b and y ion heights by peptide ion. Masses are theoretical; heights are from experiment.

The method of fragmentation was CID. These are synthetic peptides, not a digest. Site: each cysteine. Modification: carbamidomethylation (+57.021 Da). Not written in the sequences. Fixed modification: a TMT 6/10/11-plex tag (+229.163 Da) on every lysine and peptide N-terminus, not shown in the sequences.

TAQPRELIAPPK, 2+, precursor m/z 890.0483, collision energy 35
331.218 (5) (b1)
376.276 (47) (y1)
402.255 (3) (b2)
473.328 (20) (y2)
530.314 (15) (b3)
570.381 (88) (y3)
576.869 (3) (y8(2+))
605.361 (5) (b9(2+))
625.395 (12) (y9(2+))
641.418 (29) (y4)
653.888 (8) (b10(2+))
689.424 (2) (y10(2+))
702.414 (10) (b11(2+))
724.943 (6) (y11(2+))
754.502 (5) (y5)
783.467 (4) (b5)
867.586 (25) (y6)
912.510 (3) (b6)
996.629 (4) (y7)
1025.594 (5) (b7)
1138.678 (29) (b8)
1209.715 (100) (b9)
1249.783 (13) (y9)
1306.768 (8) (b10)
1377.842 (5) (y10)
1403.821 (3) (b11)
1448.879 (4) (y11)

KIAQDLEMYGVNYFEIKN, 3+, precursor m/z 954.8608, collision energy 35
350.760 (1) (b2(2+))
386.278 (2) (b3(2+))
450.308 (2) (b4(2+))
490.319 (11) (y2)
507.821 (28) (b5(2+))
564.363 (7) (b6(2+))
587.428 (3) (b1)
603.403 (11) (y3)
628.348 (4) (y8(2+))
628.884 (36) (b7(2+))
656.859 (1) (y9(2+))
694.405 (56) (b8(2+))
700.512 (2) (b2)
732.445 (16) (y4)
738.390 (3) (y10(2+))
771.549 (3) (b3)
775.936 (49) (b9(2+))
804.447 (51) (b10(2+))
853.981 (57) (b11(2+))
868.432 (1) (y12(2+))
879.514 (33) (y5)
899.608 (3) (b4)
911.003 (100) (b12(2+))
924.974 (3) (y13(2+))
992.534 (47) (b13(2+))
1014.635 (6) (b5)
1042.577 (16) (y6)
1066.069 (11) (b14(2+))
1127.719 (3) (b6)
1130.590 (30) (b15(2+))
1138.577 (3) (y17(2+))
1156.620 (33) (y7)
1187.132 (18) (b16(2+))
1255.688 (6) (y8)
1256.761 (11) (b7)
1312.710 (21) (y9)
1387.802 (7) (b8)
1475.773 (5) (y10)
1550.865 (5) (b9)
1606.814 (3) (y11)
1607.887 (4) (b10)
1706.955 (3) (b11)
1848.940 (2) (y13)

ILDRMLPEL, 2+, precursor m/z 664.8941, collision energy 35
343.254 (9) (b1)
358.197 (17) (y3)
364.237 (14) (b4(2+))
429.757 (8) (b5(2+))
456.338 (6) (b2)
471.281 (3) (y4)
486.299 (29) (b6(2+))
493.771 (1) (y8(2+))
534.826 (13) (b7(2+))
571.365 (38) (b3)
599.347 (100) (b8(2+))
727.466 (3) (b4)
758.423 (36) (y6)
858.507 (3) (b5)
873.450 (6) (y7)
971.591 (19) (b6)
986.534 (18) (y8)

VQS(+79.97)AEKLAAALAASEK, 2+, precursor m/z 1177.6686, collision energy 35
329.239 (2) (b1)
376.276 (48) (y1)
457.297 (15) (b2)
495.295 (1) (y8(2+))
505.318 (17) (y2)
530.814 (6) (y9(2+))
587.356 (6) (y10(2+))
592.350 (41) (y3)
624.296 (5) (b3)
663.387 (30) (y4)
683.381 (4) (b8(2+))
695.333 (5) (b4)
718.899 (8) (b9(2+))
734.425 (48) (y5)
754.418 (14) (b10(2+))
765.985 (16) (y11(2+))
810.960 (13) (b11(2+))
824.375 (14) (b5)
830.506 (8) (y12(2+))
846.479 (13) (b12(2+))
847.509 (42) (y6)
866.024 (14) (y13(2+))
881.997 (16) (b13(2+))
918.546 (64) (y7)
925.513 (11) (b14(2+))
949.524 (21) (y14(2+))
989.583 (100) (y8)
1013.553 (29) (y15(2+))
1060.620 (57) (y9)
1181.633 (7) (b6)
1294.717 (24) (b7)
1365.754 (23) (b8)
1436.792 (22) (b9)
1507.829 (21) (b10)
1530.962 (42) (y11)
1620.913 (20) (b11)
1660.005 (17) (y12)
1691.950 (13) (b12)
1731.042 (38) (y13)
1762.987 (12) (b13)
1850.019 (4) (b14)
1898.040 (4) (y14)
1979.062 (10) (b15)

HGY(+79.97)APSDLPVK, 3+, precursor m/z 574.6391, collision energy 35
286.702 (43) (y3(2+))
343.244 (9) (y4(2+))
369.662 (2) (b4(2+))
376.276 (49) (y1)
418.189 (2) (b5(2+))
461.705 (4) (b6(2+))
475.344 (15) (y2)
492.800 (5) (y7(2+))
519.218 (100) (b7(2+))
528.319 (2) (y8(2+))
624.287 (6) (b9(2+))
667.280 (2) (b3)
673.821 (11) (b10(2+))
685.481 (3) (y4)
738.317 (18) (b4)
800.508 (3) (y5)
922.402 (1) (b6)
1037.429 (6) (b7)
1150.513 (17) (b8)

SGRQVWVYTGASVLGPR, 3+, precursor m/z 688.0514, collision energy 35
265.666 (5) (b3(2+))
272.172 (5) (y2)
317.202 (26) (b1)
329.193 (26) (y3)
379.230 (11) (b5(2+))
442.277 (16) (y4)
472.269 (74) (b6(2+))
521.803 (79) (b7(2+))
530.325 (11) (b3)
541.346 (11) (y5)
603.335 (68) (b8(2+))
628.378 (26) (y6)
653.351 (21) (y12(2+))
658.383 (5) (b4)
699.415 (16) (y7)
717.888 (42) (b11(2+))
756.436 (89) (y8)
757.452 (42) (b5)
761.404 (100) (b12(2+))
810.938 (37) (b13(2+))
857.484 (95) (y9)
867.480 (47) (b14(2+))
873.476 (68) (y16(2+))
895.991 (53) (b15(2+))
943.531 (53) (b6)
944.518 (68) (b16(2+))
1020.547 (89) (y10)
1042.599 (16) (b7)
1119.616 (26) (y11)
1205.663 (11) (b8)
1305.695 (11) (y12)
1306.711 (11) (b9)
1404.763 (5) (y13)